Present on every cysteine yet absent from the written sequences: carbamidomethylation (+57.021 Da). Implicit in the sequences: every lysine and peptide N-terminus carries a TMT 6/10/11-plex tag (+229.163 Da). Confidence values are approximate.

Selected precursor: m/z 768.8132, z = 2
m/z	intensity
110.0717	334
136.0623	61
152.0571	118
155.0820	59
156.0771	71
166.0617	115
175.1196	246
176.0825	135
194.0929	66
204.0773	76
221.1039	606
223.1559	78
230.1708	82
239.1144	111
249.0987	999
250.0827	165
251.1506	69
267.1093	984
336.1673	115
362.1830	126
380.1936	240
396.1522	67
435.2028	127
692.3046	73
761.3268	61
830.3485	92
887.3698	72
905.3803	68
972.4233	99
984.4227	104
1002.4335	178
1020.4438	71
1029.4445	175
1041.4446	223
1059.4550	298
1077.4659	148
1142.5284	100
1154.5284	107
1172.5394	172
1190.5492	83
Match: unidentified
Neutral mass: 1535.612 Da

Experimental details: Species sampled: Mus musculus. The sample: strain: C57BL/6J; material: pancreatic islets.